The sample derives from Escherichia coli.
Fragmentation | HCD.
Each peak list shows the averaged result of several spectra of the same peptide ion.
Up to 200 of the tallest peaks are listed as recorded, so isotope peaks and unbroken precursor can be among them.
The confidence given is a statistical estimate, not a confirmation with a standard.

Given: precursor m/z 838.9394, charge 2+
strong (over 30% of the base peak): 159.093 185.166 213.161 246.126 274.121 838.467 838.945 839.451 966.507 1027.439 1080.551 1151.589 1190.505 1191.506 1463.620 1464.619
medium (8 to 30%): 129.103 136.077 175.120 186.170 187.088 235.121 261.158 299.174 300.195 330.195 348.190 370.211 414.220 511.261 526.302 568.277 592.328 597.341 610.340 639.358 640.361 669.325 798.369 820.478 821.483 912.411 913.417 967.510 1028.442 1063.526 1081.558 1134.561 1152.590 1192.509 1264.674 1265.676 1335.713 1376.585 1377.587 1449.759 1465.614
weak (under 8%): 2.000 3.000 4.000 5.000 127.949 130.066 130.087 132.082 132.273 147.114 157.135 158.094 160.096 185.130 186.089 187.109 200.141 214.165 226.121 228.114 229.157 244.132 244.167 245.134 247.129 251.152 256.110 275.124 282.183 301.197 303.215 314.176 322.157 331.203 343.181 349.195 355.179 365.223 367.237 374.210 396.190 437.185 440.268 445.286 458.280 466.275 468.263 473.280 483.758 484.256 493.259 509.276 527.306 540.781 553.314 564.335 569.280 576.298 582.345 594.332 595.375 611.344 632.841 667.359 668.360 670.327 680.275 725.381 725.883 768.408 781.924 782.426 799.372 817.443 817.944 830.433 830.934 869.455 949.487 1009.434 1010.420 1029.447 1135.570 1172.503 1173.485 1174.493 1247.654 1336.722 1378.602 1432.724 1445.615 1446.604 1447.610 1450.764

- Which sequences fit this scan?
  [Carbamyl]-AINALANPTTNSYKR
ID confidence: very strong, 99%

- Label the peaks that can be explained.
  175.12 (y1) | 303.22 (y2) | 553.31 (y4) | 667.36 (y5) | 768.41 (y6) | 869.46 (y7) | 966.51 (y8) | 483.76 (y8++) | 1080.55 (y9) | 540.78 (y9++) | 1151.59 (y10) | 576.30 (y10++) | 1264.67 (y11) | 632.84 (y11++) | 1335.71 (y12) | 668.36 (y12++) | 1449.76 (y13) | 725.38 (y13++) | 781.92 (y14++) | 526.30 (b5) | 597.34 (b6) | 158.09 (y1-NH3) | 949.49 (y8-NH3) | 1063.53 (y9-NH3) | 1134.56 (y10-NH3) | 1247.65 (y11-NH3) | 1432.72 (y13-NH3) | 396.19 (b4-NH3) | 509.28 (b5-NH3) | 200.14 (a2) | 830.43 (p-NH3++) | 838.95 (p++) | 299.17 (INA internal) | 370.21 (NALA internal) | 136.08 (immonium Y) | 484.26 (y8++ isotope) | 527.31 (b5 isotope) | 725.88 (y13++ isotope) | 782.43 (y14++ isotope) | 830.93 (p-NH3++ isotope) | 839.45 (p++ isotope) | 967.51 (y8 isotope) | 1081.56 (y9 isotope) | 1135.57 (y10-NH3 isotope) | 1152.59 (y10 isotope) | 1265.68 (y11 isotope) | 1336.72 (y12 isotope) | 1450.76 (y13 isotope)

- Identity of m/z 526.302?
  m/z 526.302 corresponds to b5, i.e. the first 5 residues (AINAL), charge 1+.